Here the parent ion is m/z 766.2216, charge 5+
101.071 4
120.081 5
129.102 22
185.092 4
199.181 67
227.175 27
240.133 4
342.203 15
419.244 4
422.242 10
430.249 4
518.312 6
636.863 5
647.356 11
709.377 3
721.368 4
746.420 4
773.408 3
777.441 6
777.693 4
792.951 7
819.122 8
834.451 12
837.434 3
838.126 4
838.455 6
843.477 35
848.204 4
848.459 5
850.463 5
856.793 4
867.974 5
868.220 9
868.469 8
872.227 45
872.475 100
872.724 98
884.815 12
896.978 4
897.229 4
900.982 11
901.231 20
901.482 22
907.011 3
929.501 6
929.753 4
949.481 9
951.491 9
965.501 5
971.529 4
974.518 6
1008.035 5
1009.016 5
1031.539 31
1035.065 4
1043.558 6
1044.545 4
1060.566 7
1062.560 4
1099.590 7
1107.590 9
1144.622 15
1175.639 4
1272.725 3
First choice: LLDPPLHEFLPQTKEQQLDLAQKIGMPVEVIMR
How sure: 0.99
Other candidates: n/a
Mods: none
Elemental formula: C173H284N44O49S2
Error: +5.0 ppm
Intensity explained: 39%
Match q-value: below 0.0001
From protein: Pyruvate, phosphate dikinase (Amuc_1974, B2UNS1)
Species: Akkermansia muciniphila
Precursor neutral mass: 3826.072 Da
Order not fixed by the main ion series: P4-E8, P11-K14, L20-Q22, I31-R33
Annotated peaks:
immonium Q 101.071
immonium F 120.081
a2 199.181
b2 227.175
b3 342.203
y3 419.244
y7²⁺ 422.242
internal KIGM 430.249
y4 518.312
y5 647.356
internal PPLHEF 721.368
y6 746.420
y14²⁺ 792.951
y7 843.477
y15²⁺ 850.463
y23³⁺ 884.815
y16²⁺ 907.011
y25³⁺ 971.529
y8 974.518
b17²⁺ 1008.035
y9 1031.539
y18²⁺ 1035.065
b9-H2O 1044.545
b9 1062.560
y19²⁺ 1099.590
y10 1144.622
b10 1175.639
y11 1272.725

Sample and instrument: Sampled organism(s): Akkermansia muciniphila ATCC BAA-835. Sample details: strain: MucT (ATCC BAA-835); material: cells; medium: basal medium; treatment: vehicle control; time: 21 h. Proteolysis: trypsin. Acquisition details: instrument Orbitrap Exploris 480, fragmentation HCD.